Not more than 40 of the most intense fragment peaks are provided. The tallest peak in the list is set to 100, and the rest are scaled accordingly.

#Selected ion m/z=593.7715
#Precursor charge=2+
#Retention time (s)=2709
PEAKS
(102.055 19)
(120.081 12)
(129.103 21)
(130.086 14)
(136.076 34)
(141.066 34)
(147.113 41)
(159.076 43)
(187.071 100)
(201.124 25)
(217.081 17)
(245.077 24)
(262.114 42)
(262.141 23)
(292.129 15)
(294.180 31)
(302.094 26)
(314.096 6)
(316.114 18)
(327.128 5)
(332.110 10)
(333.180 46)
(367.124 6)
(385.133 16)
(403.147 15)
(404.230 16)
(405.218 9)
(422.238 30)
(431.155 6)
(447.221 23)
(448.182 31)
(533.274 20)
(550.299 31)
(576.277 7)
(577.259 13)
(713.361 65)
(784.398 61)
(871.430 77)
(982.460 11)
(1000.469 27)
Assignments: [(147.113, "y1 +K"), (294.180, "y2 +F"), (422.238, "y3 +Q"), (550.299, "y4 +Q"), (713.361, "y5 +Y"), (784.398, "y6 +A"), (871.430, "y7 +S"), (1000.469, "y8 +E"), (187.071, "b2 +AD"), (316.114, "b3 +E"), (403.147, "b4 +S"), (129.103, "y1-H2O"), (130.086, "y1-NH3"), (404.230, "y3-H2O"), (533.274, "y4-NH3"), (982.460, "y8-H2O"), (385.133, "b4-H2O"), (159.076, "a2"), (217.081, "ES internal"), (245.077, "DE internal"), (292.129, "YQ internal"), (314.096, "DES-H2O internal"), (332.110, "DES internal"), (102.055, "immonium E"), (120.081, "immonium F"), (136.076, "immonium Y")]
Top candidate: ADESAYQQFK
Reliability: 99%
PTMs: none; Theoretical neutral mass: 1185.5302 Da; Precursor error: -1.5 ppm; Backbone bonds with an ion: 8 of 9; Source protein: UPF0342 protein BSQ49_03390 (BSQ49_03390, A0A3Q8CCN0); Taxon: Liquorilactobacillus hordei; Precursor neutral mass: 1185.528 Da; Order not fixed by the main ion series: A1-D2

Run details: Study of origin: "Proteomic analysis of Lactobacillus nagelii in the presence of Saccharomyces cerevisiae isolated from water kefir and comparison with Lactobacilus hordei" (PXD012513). Conditions of this sample: organism: Liquorilactobacillus hordei; strain: TMW 1.1822; material: whole culture cells; treatment: none (single culture); time: 10 hour; medium: water kefir medium. The peptides result from digestion with trypsin. Setup: Q Exactive HF, HCD.